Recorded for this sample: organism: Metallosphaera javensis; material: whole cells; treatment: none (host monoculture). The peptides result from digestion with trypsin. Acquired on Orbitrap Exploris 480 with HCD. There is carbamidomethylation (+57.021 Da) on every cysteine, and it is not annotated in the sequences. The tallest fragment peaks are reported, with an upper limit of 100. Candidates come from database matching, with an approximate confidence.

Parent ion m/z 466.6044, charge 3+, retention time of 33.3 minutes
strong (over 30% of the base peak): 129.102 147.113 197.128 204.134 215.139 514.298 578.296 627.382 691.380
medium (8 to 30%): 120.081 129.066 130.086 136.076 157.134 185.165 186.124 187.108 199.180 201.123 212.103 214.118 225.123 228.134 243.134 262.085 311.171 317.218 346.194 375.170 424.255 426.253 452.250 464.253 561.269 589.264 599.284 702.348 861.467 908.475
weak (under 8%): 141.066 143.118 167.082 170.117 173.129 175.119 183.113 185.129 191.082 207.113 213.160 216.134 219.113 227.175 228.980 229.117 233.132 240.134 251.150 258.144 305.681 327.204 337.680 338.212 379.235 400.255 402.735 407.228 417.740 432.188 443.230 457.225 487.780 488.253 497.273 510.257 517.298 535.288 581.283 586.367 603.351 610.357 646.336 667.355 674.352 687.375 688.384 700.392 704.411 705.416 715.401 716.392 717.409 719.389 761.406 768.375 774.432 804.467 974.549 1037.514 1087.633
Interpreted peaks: 129.102 -> y1-H2O; 147.113 -> y1; 311.171 -> b3; 130.086 -> y1-NH3; 212.103 -> b2; 861.467 -> y7; 424.255 -> b4; 974.549 -> y8; 646.336 -> y5; 407.228 -> b4-NH3; 1087.633 -> y9; 258.144 -> y2-NH3; 517.298 -> y4; 487.780 -> y8++; 774.432 -> y6
Ranked matches:
- PNVILSKEELQK, high, 90%
Formula: C62H108N16O20; Calculated mass: 1396.7926 Da; Mass error: -0.9 ppm; Share of listed intensity explained: 15%; Residues the ladder does not order: P1-N2, E9-Q11